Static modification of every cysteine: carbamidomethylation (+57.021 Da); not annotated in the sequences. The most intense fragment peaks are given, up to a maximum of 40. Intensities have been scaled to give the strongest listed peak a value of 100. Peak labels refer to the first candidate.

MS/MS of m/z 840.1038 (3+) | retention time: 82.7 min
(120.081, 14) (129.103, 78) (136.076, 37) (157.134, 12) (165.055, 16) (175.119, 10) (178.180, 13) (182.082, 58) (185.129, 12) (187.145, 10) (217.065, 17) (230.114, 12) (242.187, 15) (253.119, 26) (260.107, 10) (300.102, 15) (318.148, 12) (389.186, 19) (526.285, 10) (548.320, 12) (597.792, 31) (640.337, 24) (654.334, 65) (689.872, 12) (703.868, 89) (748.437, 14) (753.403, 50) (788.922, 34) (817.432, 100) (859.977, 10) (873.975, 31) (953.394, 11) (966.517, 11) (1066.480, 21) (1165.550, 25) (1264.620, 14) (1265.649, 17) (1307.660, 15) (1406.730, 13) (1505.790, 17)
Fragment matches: 182.082 -> y1+ +Y; 253.119 -> y2+ +A; 242.187 -> b2+ +KL; 597.792 -> b12++; 1307.660 -> b13+ +L; 654.334 -> b13++; 1406.730 -> b14+ +V; 703.868 -> b14++; 1505.790 -> b15+ +V; 753.403 -> b15++; 788.922 -> b16++ +A; 817.432 -> b17++ +G; 873.975 -> b18++ +L; 157.134 -> internal LA-CO; 185.129 -> internal LA; 318.148 -> internal GLM(+15.99); 389.186 -> internal AGLM(+15.99); 136.076 -> Y immonium
ID: KLPETGTHDSAGLVVAGLM(+15.99)STLAAY
Probability correct: 90%
Could also be: none close
Formula: C110H180N28O37S; Bonds covered: 10 of 24; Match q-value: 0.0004; Precursor neutral mass: 2517.290 Da; Peptide ends: one end was not made by the enzyme; Residues whose order the peaks leave open: K1-L2, P3-G12, M19-A23

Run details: The proteins had been digested by trypsin. The mass spectrometer used was Orbitrap Fusion Lumos, with HCD as the fragmentation method.